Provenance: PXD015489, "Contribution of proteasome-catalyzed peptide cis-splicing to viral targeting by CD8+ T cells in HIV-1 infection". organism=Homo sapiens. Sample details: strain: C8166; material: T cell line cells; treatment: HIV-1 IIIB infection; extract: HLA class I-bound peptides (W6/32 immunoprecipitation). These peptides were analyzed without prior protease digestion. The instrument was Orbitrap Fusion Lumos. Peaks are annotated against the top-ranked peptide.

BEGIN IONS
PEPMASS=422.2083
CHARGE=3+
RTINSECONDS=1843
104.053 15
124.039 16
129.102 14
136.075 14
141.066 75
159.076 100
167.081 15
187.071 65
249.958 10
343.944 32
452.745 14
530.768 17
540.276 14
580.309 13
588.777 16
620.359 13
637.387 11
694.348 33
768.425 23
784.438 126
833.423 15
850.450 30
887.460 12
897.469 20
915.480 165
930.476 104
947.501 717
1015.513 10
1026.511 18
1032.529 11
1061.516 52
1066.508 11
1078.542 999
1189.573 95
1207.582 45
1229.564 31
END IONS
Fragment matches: 104.053 = imm. M, 136.075 = imm. Y, 159.076 = a2, 187.071 = b2, 530.768 = y8-H2O++, 580.309 = y4, 637.387 = internal PRNLR, 694.348 = y5, 833.423 = y6-NH3, 850.450 = y6, 930.476 = y7-NH3, 947.501 = y7, 1061.516 = y8-NH3, 1066.508 = b9-NH3, 1078.542 = y8, 1189.573 = y9-H2O, 1207.582 = y9
Peptide: GEMPRNLREY (prob. 0.99)
Molecular formula: C53H85N17O17S | Calculated mass: 1263.6030 Da | Precursor error: +0.1 ppm | Bonds covered: 6 of 9 | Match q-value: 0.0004 | Protein's organism: Homo sapiens